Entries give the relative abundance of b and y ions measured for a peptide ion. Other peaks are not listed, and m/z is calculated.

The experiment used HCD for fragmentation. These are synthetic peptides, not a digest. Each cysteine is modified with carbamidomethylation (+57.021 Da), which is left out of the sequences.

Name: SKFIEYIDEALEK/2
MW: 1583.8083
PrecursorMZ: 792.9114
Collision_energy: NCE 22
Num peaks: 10
216.134 100 b2
363.203 33 b3
476.287 67 b4
605.329 67 b5
704.346 33 y6
817.430 33 y7
980.494 67 y8
1109.536 100 y9
1222.620 67 y10
1369.689 100 y11

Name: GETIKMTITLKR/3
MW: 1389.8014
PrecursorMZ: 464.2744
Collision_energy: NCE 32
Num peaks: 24
175.119 30 y1
187.071 30 b2
208.653 4 y3²⁺
259.176 18 y4²⁺
288.119 14 b3
303.214 21 y2
315.719 3 y5²⁺
366.242 2 y6²⁺
381.197 2 b7²⁺
401.203 4 b4
416.298 36 y3
431.763 8 y7²⁺
495.810 45 y8²⁺
517.346 100 y4
552.352 8 y9²⁺
602.876 20 y10²⁺
630.430 19 y5
660.339 8 b6
667.397 1 y11²⁺
731.477 32 y6
761.386 23 b7
862.518 38 y7
874.470 2 b8
990.613 15 y8

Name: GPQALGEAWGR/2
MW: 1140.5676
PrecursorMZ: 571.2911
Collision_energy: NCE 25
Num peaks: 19
155.081 7 b2
175.119 1 y1
232.140 8 y2
283.140 14 b3
354.177 28 b4
418.220 8 y3
467.261 27 b5
489.257 13 y4
494.254 3 y9²⁺
524.283 4 b6
542.780 10 y10²⁺
618.299 12 y5
653.325 3 b7
675.321 100 y6
724.362 3 b8
788.405 44 y7
859.442 40 y8
910.442 2 b9
987.501 13 y9

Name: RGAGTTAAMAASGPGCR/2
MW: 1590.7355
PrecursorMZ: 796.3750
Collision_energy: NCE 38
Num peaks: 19
175.119 97 y1
409.203 15 b9²⁺
444.721 19 b10²⁺
489.224 46 y4
546.245 15 y5
633.277 18 y6
686.358 47 b8
704.314 36 y7
775.352 39 y8
817.398 29 b9
888.436 45 b10
906.392 44 y9
959.473 54 b11
977.429 48 y10
1046.505 70 b12
1048.466 46 y11
1103.526 100 b13
1149.514 37 y12
1435.642 55 y16

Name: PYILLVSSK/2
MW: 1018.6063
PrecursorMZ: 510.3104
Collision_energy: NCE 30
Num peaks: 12
147.113 6 y1
234.145 5 y2
261.123 91 b2
321.177 28 y3
374.207 26 b3
420.245 24 y4
487.292 10 b4
533.329 28 y5
600.376 7 b5
646.413 55 y6
759.497 100 y7
922.561 59 y8

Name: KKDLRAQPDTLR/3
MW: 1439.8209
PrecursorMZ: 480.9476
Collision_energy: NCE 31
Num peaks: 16
129.102 28 b2²⁺
175.119 11 y1
257.197 2 b2
301.169 3 y5²⁺
372.224 5 b3
389.251 10 y3
420.756 4 b7²⁺
504.278 3 y4
526.796 3 b9²⁺
535.309 66 y9²⁺
577.320 2 b10²⁺
592.823 77 y10²⁺
601.330 8 y5
633.862 2 b11²⁺
656.870 100 y11²⁺
800.426 2 y7

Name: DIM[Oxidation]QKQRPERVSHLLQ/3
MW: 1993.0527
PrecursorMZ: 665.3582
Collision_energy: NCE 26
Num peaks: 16
147.076 100 y1
229.118 7 b2
260.160 46 y2
373.245 3 y3
376.154 4 b3
458.737 3 b7²⁺
617.854 6 y10²⁺
681.884 12 y11²⁺
745.931 13 y12²⁺
809.960 19 y13²⁺
811.415 54 b13²⁺
867.957 87 b14²⁺
883.478 24 y14²⁺
916.467 4 b7
924.499 100 b15²⁺
1078.600 4 y9

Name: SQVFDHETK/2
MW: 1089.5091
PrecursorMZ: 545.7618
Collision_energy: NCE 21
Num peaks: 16
147.113 6 y1
216.098 100 b2
248.160 23 y2
315.166 31 b3
377.203 4 y3
438.217 16 y7²⁺
462.235 3 b4
502.246 9 y8²⁺
514.262 11 y4
577.262 4 b5
629.289 14 y5
714.321 3 b6
776.357 67 y6
843.363 21 b7
875.426 89 y7
944.411 7 b8

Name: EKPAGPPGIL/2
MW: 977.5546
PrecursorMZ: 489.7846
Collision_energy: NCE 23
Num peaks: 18
132.102 91 y1
245.186 14 y2
258.145 9 b2
302.207 2 y3
339.184 2 b7²⁺
367.695 9 b8²⁺
399.260 12 y4
424.237 42 b9²⁺
425.263 2 y9²⁺
426.235 9 b4
483.256 6 b5
496.313 19 y5
553.334 17 y6
580.309 3 b6
624.372 1 y7
721.424 100 y8
734.383 45 b8
847.467 53 b9

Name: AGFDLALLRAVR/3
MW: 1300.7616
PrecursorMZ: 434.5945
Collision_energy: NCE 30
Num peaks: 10
129.066 8 b2
175.119 11 y1
345.224 3 y3
364.250 5 y6²⁺
391.161 2 b4
399.769 20 y7²⁺
456.311 64 y8²⁺
513.825 100 y9²⁺
587.359 43 y10²⁺
615.870 73 y11²⁺

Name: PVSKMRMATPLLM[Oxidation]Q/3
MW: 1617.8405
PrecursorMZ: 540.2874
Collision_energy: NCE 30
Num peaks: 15
147.076 75 y1
197.128 21 b2
284.160 3 b3
294.112 35 y2
407.196 5 y3
501.765 16 b9²⁺
550.291 13 b10²⁺
606.833 100 b11²⁺
617.333 3 y5
663.375 70 b12²⁺
718.380 3 y6
736.893 20 b13²⁺
1002.522 7 b9
1212.659 9 b11
1325.743 2 b12

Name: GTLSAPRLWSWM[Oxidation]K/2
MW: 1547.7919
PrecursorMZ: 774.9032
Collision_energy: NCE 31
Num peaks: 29
147.113 69 y1
159.076 22 b2
272.160 15 b3
294.148 100 y2
359.193 25 b4
430.230 12 b5
480.228 28 y3
535.293 4 b10²⁺
560.292 24 y8²⁺
567.260 36 y4
595.811 17 y9²⁺
628.333 8 b11²⁺
639.327 33 y10²⁺
683.383 16 b7
695.869 34 y11²⁺
701.850 6 b12²⁺
746.392 9 y12²⁺
753.339 12 y5
796.468 25 b8
866.423 6 y6
982.547 65 b9
1022.524 4 y7
1069.579 73 b10
1119.577 80 y8
1190.614 23 y9
1255.658 82 b11
1277.646 41 y10
1390.730 5 y11
1402.694 23 b12